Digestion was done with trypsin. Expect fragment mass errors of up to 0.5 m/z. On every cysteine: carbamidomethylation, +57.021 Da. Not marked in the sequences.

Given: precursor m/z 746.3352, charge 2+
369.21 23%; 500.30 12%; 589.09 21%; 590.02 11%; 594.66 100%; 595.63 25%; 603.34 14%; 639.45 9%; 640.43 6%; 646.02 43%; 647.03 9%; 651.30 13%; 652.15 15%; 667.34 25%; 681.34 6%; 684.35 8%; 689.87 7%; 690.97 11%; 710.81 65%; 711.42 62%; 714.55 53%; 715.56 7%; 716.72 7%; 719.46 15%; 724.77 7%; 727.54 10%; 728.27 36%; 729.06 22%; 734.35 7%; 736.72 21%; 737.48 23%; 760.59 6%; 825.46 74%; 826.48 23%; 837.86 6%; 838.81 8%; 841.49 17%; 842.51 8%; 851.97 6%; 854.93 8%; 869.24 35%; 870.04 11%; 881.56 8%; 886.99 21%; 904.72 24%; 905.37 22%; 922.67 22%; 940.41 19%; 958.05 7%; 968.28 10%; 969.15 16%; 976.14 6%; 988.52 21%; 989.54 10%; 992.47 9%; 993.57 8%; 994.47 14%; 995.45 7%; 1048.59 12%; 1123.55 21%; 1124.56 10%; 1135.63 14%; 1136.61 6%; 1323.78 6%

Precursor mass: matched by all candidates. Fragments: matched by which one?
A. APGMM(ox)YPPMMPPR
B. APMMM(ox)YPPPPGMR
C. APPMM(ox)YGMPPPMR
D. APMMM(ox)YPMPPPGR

Answer A: APGMM(ox)YPPMMPPR. Matched b and y ions: 11 for A, 3 for B, 5 for C and 4 for D.

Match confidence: 0.95
Peak assignments: 369.21 [y3], 500.30 [y4], 728.27 [y6], 825.46 [y7], 988.52 [y8], 1135.63 [y9], 1323.78 [y11], 710.81 [y12++], 667.34 [b6], 992.47 [b9], 1123.55 [b10], 737.48 [precursor-H2O++], 826.48 [y7 13C], 989.54 [y8 13C], 1124.56 [b10 13C], 1136.61 [y9 13C]